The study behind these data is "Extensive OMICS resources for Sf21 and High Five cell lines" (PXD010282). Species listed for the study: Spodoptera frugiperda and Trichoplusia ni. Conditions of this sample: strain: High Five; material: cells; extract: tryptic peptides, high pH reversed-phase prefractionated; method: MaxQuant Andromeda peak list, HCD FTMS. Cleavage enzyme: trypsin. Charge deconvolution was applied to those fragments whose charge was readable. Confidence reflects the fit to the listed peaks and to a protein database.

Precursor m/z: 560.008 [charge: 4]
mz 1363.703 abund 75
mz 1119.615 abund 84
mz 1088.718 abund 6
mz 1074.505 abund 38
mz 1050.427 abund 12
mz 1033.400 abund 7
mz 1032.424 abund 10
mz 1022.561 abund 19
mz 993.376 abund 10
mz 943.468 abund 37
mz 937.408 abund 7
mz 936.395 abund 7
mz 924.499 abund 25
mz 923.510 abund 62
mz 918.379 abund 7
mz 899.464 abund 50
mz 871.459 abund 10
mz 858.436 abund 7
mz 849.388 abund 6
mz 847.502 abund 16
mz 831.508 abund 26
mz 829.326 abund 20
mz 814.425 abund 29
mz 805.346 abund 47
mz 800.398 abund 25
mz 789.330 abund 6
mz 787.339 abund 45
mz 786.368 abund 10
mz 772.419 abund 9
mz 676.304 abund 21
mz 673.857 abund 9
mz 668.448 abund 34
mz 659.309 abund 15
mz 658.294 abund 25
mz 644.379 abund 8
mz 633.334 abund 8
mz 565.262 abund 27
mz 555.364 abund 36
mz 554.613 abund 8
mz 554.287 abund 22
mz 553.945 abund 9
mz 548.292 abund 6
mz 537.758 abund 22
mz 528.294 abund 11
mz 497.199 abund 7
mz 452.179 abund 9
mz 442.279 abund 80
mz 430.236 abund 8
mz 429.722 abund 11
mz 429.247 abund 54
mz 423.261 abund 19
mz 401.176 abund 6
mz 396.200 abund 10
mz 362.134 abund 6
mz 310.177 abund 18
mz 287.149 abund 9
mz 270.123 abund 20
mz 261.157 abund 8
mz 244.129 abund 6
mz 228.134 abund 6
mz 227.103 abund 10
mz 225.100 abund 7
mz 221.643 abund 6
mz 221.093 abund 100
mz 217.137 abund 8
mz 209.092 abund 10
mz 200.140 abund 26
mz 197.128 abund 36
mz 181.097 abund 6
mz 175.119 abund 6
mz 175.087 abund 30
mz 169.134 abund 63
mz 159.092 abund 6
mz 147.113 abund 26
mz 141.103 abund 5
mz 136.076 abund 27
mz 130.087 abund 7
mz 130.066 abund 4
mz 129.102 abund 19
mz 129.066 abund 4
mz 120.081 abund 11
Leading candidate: EQRFDEMNIMETFHPANK
Estimated probability: 99%
Chemical formula: C96H145N27O31S2
Theoretical neutral mass: 2236.0041 Da
Share of listed intensity explained: 27%
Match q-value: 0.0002
Order not fixed by the main ion series: E1-D5, T12-H14, P15-A16
Fragment annotation: 147.113 y1, 261.157 y2, 429.247 y4, 814.425 y7, 943.468 y8, 1074.505 y9, 537.758 y9++, 676.304 b5, 805.346 b6, 936.395 b7, 1050.427 b8, 129.102 y1-H2O, 130.087 y1-NH3, 244.129 y2-NH3, 396.200 b3-H2O, 658.294 b5-H2O, 787.339 b6-H2O, 918.379 b7-H2O, 1032.424 b8-H2O, 1033.400 b8-NH3, 120.081 Imm-F